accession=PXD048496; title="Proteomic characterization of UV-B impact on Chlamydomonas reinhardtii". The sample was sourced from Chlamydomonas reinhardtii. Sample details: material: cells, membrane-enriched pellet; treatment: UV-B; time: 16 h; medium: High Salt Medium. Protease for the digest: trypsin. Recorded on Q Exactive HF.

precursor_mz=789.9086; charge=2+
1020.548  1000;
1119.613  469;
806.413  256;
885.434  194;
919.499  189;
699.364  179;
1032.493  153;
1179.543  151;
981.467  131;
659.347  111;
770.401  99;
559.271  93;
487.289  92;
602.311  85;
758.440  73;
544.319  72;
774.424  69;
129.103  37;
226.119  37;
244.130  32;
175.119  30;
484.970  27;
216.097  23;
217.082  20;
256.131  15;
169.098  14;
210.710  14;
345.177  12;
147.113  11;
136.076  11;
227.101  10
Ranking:
1) SEDKVTLFDIQQR - 99%
PTMs: none
Formula: C68H111N19O24
Monoisotopic mass: 1577.8049 Da
Precursor error: -1.4 ppm
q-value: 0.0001
Protein match: Coatomer subunit alpha (CHLRE_13g565850v5, A0A2K3CZA0)
Protein positions: 471-483
Species: Chlamydomonas reinhardtii
Observed mass: 1577.803 Da
Matched peaks:
1020.548  1000 (y8);
1119.613  469 (y9);
806.413  256 (y6);
885.434  194 (?);
919.499  189 (y7);
699.364  179 (?);
1032.493  153 (?);
1179.543  151 (?);
981.467  131 (?);
659.347  111 (y5);
770.401  99 (?);
559.271  93 (b5);
487.289  92 (?);
602.311  85 (?);
758.440  73 (?);
544.319  72 (y4);
774.424  69 (?);
129.103  37 (?);
226.119  37 (?);
244.130  32 (int(DK));
175.119  30 (y1);
484.970  27 (?);
216.097  23 (?);
217.082  20 (b2);
256.131  15 (?);
169.098  14 (?);
210.710  14 (?);
345.177  12 (?);
147.113  11 (?);
136.076  11 (?);
227.101  10 (?)